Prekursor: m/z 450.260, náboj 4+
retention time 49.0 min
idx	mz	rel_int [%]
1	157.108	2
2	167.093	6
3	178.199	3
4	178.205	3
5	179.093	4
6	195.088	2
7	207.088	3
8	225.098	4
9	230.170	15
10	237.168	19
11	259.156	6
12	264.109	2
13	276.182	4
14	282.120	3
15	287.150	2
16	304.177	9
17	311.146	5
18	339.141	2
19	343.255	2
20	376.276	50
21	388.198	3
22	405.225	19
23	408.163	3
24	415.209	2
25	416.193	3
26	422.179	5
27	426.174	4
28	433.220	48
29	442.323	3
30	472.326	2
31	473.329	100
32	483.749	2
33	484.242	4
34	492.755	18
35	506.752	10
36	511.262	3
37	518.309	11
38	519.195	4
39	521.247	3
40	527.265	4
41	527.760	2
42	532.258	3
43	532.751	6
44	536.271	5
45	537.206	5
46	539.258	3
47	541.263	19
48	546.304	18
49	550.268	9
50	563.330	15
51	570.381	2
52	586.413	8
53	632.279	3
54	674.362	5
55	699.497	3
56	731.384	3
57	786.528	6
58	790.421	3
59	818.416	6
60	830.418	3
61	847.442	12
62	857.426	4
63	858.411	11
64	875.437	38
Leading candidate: RFELQGSGHSLLPK[+229.1629] [99%]
PTMs: a TMT 6/10/11-plex tag on K14
Molecular formula: C78[13C]4H133N22[15N]O22
Calculated mass: 1797.0100 Da
Matched intensity: 78%
Backbone bonds with an ion: 12 of 13
Taxon: Mus musculus
Precursor neutral mass: 1797.011 Da
Matched peaks: int(GH-CO) at 167.093, int(GH) at 195.088, int(HS-H2O) at 207.088, int(HS) at 225.098, tag ion at 230.170, y2++ at 237.168, int(SGH-H2O) at 264.109, a2 at 276.182, int(SGH) at 282.120, b2-NH3 at 287.150, b2 at 304.177, int(GSGH) at 339.141, y1 at 376.276, a3 at 405.225, b3-H2O at 415.209, b3-NH3 at 416.193, b3 at 433.220, y2 at 473.329, b9++ at 506.752, a4 at 518.309, b10-H2O++ at 541.263, b4 at 546.304, b10++ at 550.268, y3 at 586.413, b5 at 674.362, y4 at 699.497, b6 at 731.384, y5 at 786.528, a7 at 790.421, b7 at 818.416, a8 at 847.442, b8-H2O at 857.426, b8-NH3 at 858.411, b8 at 875.437

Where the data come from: The material is from Mus musculus. The sample: run type: fraction series; material: liver; genotype: Hlcs floxed; time: 24 h fasted; tmt mix: eGFP-injected control and iCre-injected Hlcs liver knockout; fraction: 3. Proteins were proteolysed with trypsin. The instrument was Orbitrap Fusion Lumos, and the fragmentation method was HCD.